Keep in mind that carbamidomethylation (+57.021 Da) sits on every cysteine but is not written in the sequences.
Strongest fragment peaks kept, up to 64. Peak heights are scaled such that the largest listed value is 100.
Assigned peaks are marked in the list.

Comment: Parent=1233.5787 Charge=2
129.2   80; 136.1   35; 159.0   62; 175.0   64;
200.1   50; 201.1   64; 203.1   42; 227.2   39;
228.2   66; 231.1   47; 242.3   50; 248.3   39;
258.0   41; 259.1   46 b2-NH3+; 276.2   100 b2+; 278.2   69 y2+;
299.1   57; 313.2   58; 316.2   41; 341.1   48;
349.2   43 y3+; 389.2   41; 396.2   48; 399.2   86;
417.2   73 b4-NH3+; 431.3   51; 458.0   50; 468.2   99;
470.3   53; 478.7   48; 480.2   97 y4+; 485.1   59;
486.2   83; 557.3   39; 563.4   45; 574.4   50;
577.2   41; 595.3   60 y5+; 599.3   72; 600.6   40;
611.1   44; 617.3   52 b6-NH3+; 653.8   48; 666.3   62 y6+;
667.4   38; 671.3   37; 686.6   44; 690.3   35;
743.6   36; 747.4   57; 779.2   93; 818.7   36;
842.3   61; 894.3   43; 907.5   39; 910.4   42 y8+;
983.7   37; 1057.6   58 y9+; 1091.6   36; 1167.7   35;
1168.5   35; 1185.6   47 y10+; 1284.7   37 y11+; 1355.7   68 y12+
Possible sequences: {"QFGTSISDFQAVQFMLADMAMK": "99%"}
Mods: none | Mass error: -0.0 ppm | Matched intensity: 25% | Source protein: Probable acyl-CoA dehydrogenase fadE25 (MSMEG_1821, A0QTF4) | Residues: 279-300 | Taxon: Mycolicibacterium smegmatis | Neutral mass: 2465.143 Da | Residues whose order the peaks leave open: Q1-F2, G3-Q10, M15-L16, M21-K22

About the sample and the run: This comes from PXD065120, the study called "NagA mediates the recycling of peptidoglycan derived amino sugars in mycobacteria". Sample species: Mycolicibacterium smegmatis. Recorded for this sample: material: whole cells; medium: Middlebrook 7H9; time: mid-exponential phase (OD600 0.8); genotype: wild type. Proteolytic enzyme: trypsin. Measurements were performed with Orbitrap Fusion as the instrument. Fragment tolerance: 0.5 m/z.